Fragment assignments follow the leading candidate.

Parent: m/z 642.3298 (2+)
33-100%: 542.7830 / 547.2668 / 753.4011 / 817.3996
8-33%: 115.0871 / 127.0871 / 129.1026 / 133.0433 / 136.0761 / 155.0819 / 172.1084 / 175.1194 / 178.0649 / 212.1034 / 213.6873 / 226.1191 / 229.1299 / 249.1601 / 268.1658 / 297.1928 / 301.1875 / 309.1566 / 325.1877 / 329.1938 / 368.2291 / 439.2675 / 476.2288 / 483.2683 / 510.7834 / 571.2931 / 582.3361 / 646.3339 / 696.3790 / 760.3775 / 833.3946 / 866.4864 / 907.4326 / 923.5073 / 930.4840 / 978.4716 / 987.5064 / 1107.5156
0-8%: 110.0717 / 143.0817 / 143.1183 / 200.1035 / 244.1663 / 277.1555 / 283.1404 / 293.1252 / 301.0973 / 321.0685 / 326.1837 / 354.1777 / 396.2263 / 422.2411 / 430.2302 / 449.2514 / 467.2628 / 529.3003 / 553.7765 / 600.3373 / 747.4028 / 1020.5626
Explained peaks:
175.1194,y1
329.1938,y3
476.2288,y4
547.2668,y5
646.3339,y6
760.3775,y7
817.3996,y8
930.4840,y9
987.5064,y10
542.7830,y11^2
571.2931,y12^2
143.0817,b2
200.1035,b3
354.1777,b5
467.2628,b6
483.2683,y5-CH4SO
582.3361,y6-CH4SO
696.3790,y7-CH4SO
753.4011,y8-CH4SO
866.4864,y9-CH4SO
923.5073,y10-CH4SO
1020.5626,y11-CH4SO
510.7834,y11-CH4SO^2
449.2514,b6-H2O
115.0871,a2
172.1084,a3
326.1837,a5
439.2675,a6
212.1034,internal GPG
226.1191,internal AGP
268.1658,internal PGL
283.1404,internal AGPG
325.1877,internal GPGL
Peptide candidates: {"AAGPGLGNVAM[+15.9949]GPR": "99%"}
Modifications: oxidation on M11 | Chemical formula: C53H90N18O17S | Error: -0.1 ppm | Bond coverage: 11 of 13

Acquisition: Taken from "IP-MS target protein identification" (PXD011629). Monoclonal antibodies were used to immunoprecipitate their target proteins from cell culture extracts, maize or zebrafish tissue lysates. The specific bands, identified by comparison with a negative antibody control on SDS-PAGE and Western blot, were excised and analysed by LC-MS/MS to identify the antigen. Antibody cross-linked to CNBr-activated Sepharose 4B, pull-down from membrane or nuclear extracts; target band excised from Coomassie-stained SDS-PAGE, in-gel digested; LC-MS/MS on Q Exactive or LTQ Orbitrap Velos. Experimental condition: material: SDS-PAGE gel band of immunoprecipitate; treatment: immunoprecipitation with monoclonal antibody; extract: antibody pull-down, in-gel digest. Digestion protease: trypsin. Peptides were fragmented with HCD.